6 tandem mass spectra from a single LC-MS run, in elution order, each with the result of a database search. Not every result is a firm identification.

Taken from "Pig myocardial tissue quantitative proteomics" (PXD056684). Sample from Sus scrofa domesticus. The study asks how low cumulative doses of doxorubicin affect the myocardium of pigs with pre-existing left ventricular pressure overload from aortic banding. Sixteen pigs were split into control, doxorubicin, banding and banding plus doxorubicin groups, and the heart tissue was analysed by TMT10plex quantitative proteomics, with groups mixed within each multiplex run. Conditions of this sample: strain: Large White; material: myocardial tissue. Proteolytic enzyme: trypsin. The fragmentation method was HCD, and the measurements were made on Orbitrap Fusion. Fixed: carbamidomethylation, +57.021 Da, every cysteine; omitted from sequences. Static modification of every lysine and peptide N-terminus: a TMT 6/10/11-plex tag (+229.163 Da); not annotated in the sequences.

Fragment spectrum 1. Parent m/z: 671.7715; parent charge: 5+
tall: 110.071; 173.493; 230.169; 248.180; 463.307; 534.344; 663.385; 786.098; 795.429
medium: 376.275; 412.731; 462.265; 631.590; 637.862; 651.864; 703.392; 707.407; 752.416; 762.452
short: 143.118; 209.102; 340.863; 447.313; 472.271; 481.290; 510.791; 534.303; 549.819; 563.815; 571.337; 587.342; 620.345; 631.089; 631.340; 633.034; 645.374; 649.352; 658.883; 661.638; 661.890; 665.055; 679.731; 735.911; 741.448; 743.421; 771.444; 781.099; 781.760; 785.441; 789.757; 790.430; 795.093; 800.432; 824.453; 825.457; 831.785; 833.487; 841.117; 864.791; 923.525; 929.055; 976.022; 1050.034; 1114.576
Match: GQGVMNKEPAVIGRPDFEHAVEASK via the M+1 peak
Assignment confidence: 0.99
Close rivals: n/a
Order not fixed by the main ion series: G1-G3, M5-K7, P9-A10, I12-P15
Fragment matches: y(1) at 376.275 | y(2) at 463.307 | y(3) at 534.344 | y(4) at 663.385 | y(5) at 762.452 | y(6) at 833.487 | b(3) at 472.271 | b(4) at 571.337 | b(7)^2 at 587.342 | b(8)^2 at 651.864 | b(10)^2 at 735.911 | b(11)^2 at 785.441 | b(15)^3 at 665.055 | b(16)^3 at 703.392 | b(17)^3 at 752.416 | b(18)^3 at 795.429 | b(19)^3 at 841.117 | b(20)^3 at 864.791 | y(4)-H2O at 645.374 | int(HA) at 209.102 | imm H at 110.071 | whole tag at 230.169

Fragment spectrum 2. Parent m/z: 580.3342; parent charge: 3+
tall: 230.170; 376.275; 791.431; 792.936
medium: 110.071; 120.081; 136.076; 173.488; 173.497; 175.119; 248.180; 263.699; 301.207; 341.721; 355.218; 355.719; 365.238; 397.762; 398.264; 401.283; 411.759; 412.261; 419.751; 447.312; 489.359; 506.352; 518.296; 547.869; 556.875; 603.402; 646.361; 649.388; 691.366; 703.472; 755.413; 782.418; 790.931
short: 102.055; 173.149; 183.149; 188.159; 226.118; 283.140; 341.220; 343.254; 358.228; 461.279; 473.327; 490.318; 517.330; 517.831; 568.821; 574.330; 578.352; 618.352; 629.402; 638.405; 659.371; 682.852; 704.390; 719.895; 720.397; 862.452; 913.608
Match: AFGPGLEGGLVNK with a sodium ion in place of a proton (+21.982 Da); the site is not settled
Assignment confidence: 0.40
Close rivals: n/a
Fragment matches: y(1) at 376.275 | y(2) at 490.318 | y(11)^2 at 646.361 | y(12)^2 at 719.895 | b(1) at 301.207 | b(5) at 659.371 | precursor-H2O^3 at 574.330 | imm F at 120.081 | whole tag at 230.170 | y(12)^2 iso1 at 720.397

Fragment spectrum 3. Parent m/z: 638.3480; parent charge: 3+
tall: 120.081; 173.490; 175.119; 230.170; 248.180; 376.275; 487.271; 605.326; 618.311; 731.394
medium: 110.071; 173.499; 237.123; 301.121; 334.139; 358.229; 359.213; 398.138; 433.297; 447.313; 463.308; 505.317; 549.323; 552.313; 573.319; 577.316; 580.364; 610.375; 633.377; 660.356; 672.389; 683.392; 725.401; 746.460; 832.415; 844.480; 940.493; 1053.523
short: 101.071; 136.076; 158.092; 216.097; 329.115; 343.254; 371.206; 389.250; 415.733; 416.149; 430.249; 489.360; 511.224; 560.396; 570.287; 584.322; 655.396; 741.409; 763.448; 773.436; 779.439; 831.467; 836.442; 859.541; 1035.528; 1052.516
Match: MQELLQSQDFSK via the M+1 peak
Assignment confidence: 0.99
Close rivals: n/a
Order not fixed by the main ion series: M1-E3, S7-Q8
Fragment matches: y(1) at 376.275 | y(2) at 463.308 | y(3) at 610.375 | y(4) at 725.401 | y(6) at 940.493 | b(3) at 618.311 | b(4) at 731.394 | b(5) at 844.480 | y(5)-NH3 at 836.442 | imm Q at 101.071 | imm F at 120.081 | whole tag at 230.170

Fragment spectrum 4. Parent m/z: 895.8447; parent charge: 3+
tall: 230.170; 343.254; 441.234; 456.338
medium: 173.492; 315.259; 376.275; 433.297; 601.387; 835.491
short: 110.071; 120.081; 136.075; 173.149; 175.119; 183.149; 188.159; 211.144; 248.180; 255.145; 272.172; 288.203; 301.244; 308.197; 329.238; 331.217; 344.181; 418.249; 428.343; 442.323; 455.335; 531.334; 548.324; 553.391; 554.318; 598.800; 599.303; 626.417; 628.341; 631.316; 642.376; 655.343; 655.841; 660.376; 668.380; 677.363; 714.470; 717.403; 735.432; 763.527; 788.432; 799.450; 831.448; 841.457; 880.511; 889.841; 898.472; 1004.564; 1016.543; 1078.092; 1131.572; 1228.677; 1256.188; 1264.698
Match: no reliable match

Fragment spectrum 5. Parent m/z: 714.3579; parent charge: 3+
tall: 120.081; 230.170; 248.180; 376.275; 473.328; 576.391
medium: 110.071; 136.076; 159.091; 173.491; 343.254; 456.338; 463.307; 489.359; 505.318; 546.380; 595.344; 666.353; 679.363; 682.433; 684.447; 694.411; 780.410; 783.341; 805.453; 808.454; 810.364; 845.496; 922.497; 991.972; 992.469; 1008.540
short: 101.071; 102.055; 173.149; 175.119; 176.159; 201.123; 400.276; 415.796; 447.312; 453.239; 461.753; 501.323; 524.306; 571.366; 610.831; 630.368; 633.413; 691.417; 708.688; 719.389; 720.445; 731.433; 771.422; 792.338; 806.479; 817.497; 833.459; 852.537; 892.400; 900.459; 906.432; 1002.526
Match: TCGFDFTGALEDISK with a sodium ion in place of a proton (+21.982 Da) (unlocalised)
Assignment confidence: 0.40
Close rivals: n/a
Fragment matches: y(1) at 376.275 | y(2) at 463.307 | y(3) at 576.391 | y(4) at 691.417 | y(10)^2 at 666.353 | b(5) at 810.364 | precursor-NH3^3 at 708.688 | imm F at 120.081 | whole tag at 230.170

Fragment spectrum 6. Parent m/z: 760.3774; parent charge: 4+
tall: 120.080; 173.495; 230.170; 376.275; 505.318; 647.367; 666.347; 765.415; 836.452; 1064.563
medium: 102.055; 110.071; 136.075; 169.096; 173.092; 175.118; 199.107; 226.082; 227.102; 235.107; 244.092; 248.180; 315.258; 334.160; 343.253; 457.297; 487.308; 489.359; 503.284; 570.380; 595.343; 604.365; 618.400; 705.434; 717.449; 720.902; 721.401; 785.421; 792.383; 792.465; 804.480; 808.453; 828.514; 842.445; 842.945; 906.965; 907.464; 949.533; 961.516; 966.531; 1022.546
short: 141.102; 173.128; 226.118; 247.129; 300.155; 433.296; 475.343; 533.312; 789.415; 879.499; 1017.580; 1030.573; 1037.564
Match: LNFLSPELPAVAEFSTSETMGHSADR via the M+3 peak
Assignment confidence: 0.30
Close rivals: n/a
Fragment matches: y(1) at 175.118 | b(1) at 343.253 | b(2) at 457.297 | b(3) at 604.365 | b(4) at 717.449 | b(5) at 804.480 | b(7) at 1030.573 | a(1) at 315.258 | imm E at 102.055 | imm H at 110.071 | imm F at 120.080 | whole tag at 230.170